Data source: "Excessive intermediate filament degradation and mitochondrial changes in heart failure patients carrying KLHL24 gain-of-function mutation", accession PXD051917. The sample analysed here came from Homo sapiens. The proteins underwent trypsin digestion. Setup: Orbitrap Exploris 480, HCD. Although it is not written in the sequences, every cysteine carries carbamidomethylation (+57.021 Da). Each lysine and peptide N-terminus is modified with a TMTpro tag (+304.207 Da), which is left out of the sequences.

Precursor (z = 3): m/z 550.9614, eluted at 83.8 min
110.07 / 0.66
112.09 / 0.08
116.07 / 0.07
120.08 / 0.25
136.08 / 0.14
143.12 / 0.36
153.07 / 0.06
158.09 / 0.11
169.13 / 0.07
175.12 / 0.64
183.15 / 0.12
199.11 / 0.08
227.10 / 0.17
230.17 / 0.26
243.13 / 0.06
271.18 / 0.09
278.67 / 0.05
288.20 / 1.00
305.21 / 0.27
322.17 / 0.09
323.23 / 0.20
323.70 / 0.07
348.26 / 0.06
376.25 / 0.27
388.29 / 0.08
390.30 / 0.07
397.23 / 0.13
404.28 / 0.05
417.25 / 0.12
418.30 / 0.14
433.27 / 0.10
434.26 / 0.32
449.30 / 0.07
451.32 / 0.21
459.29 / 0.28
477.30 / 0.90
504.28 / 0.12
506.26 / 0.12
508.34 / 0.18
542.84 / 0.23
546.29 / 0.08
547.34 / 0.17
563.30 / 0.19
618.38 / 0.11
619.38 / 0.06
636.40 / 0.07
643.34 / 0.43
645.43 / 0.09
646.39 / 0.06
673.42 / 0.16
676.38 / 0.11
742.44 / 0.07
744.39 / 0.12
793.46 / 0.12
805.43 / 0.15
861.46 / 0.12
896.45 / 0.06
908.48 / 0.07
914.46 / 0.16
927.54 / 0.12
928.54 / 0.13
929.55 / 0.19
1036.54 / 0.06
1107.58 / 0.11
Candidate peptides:
1. ATPVSM[Oxidation]TPEIER - fairly confident, 95%
Modifications: oxidation on M6
Elemental formula: C64[13C]7H120N16[15N]2O24S
Monoisotopic mass: 1649.8619 Da
Precursor error: +0.3 ppm
Matched intensity: 35%
Bond coverage: 8 of 11
Protein match: Nebulette (NEBL, O76041)
Precursor neutral mass: 1649.862 Da
Ion assignments:
- 112.09: immonium R-NH3
- 158.09: y1-NH3
- 175.12: y1
- 305.21: cleaved tag
- 322.17: y5++
- 348.26: a1
- 376.25: b1
- 417.25: y3
- 449.30: a2
- 459.29: b2-H2O
- 477.30: b2
- 546.29: y4
- 643.34: y5
- 645.43: a4
- 673.42: b4
- 742.44: b5-H2O
- 744.39: y6
- 914.46: y8-CH4SO